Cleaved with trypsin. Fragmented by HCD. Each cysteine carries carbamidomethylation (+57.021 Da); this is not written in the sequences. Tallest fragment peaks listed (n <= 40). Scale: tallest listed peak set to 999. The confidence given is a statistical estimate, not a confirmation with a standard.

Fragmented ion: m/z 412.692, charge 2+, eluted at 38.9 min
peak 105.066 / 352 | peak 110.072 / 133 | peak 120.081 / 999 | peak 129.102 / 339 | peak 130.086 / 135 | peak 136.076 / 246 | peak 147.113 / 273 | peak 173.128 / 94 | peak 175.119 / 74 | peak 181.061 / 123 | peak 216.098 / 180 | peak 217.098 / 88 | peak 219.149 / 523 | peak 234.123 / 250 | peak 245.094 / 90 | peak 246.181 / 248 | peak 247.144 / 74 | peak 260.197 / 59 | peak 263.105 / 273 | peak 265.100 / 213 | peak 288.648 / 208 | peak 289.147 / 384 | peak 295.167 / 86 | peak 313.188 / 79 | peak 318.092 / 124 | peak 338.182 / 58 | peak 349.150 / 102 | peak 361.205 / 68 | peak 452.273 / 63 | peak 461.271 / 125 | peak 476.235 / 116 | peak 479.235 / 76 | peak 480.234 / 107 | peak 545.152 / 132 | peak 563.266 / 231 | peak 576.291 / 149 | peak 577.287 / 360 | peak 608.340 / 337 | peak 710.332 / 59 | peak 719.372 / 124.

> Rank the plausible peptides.
- NFSDDVK	near certain

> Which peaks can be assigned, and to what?
120.081 imm. F, 129.102 y1-H2O, 130.086 y1-NH3, 147.113 y1, 234.123 a2, 245.094 b2-NH3, 246.181 y2, 318.092 int. SDD, 349.150 b3, 361.205 y3, 476.235 y4, 563.266 y5, 710.332 y6

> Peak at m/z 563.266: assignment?
m/z 563.266: y5, the last 5 residues (SDDVK), charge 1+.

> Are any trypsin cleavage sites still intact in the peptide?
Zero missed sites.

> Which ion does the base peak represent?
The m/z 120.081 peak is imm. F, meaning the immonium ion of phenylalanine.

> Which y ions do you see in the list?
y1, y2, y3, y4, y5 and y6.